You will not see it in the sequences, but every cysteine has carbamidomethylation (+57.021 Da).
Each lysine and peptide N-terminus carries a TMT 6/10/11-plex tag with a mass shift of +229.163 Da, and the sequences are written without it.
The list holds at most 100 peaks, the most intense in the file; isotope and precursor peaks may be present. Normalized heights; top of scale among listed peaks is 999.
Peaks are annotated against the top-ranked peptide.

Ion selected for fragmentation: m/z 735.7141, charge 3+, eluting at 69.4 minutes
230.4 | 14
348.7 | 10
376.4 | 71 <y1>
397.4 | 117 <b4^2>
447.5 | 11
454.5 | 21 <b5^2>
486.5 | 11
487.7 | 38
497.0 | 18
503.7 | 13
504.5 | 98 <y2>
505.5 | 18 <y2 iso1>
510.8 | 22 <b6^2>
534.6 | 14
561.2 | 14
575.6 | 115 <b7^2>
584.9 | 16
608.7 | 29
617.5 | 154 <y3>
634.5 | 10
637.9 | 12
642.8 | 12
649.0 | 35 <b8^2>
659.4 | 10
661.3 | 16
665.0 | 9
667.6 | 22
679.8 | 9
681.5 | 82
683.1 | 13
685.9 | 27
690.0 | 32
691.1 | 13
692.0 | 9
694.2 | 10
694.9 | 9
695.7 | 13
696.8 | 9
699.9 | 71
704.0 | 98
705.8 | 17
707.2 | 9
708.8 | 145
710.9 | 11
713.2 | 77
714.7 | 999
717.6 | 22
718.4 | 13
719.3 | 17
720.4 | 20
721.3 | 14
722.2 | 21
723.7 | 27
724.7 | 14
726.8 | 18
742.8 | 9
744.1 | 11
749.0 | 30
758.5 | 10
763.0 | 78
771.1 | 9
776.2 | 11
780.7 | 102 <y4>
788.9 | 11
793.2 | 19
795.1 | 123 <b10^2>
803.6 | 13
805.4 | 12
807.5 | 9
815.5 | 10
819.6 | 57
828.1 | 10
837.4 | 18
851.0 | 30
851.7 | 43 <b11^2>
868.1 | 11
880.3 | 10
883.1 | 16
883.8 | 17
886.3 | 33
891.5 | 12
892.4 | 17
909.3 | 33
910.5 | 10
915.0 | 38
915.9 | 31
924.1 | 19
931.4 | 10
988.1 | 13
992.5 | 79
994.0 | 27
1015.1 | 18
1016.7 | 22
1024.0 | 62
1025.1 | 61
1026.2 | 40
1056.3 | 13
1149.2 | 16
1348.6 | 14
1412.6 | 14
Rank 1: ERYDNLEM[Oxidation]EYLQK
Conf.: 0.99
Elemental formula: C91[13C]8H155N21[15N]2O31S
Intensity explained: 23%
Protein's organism: Homo sapiens
Observed mass: 2204.120 Da
Order not shown by the fragments: E1-D4

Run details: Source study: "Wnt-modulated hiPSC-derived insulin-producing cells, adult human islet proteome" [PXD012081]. Species sampled: Homo sapiens. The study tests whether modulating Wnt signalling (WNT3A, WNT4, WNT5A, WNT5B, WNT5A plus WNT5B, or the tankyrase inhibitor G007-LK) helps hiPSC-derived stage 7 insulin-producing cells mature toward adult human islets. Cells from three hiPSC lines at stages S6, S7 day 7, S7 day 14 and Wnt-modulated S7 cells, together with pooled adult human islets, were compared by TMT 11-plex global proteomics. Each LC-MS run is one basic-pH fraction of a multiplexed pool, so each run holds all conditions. Protease for the digest: trypsin. Spectra from Orbitrap Fusion, fragmentation method CID. Fragments were measured at unit resolution, so match them within 0.5 m/z.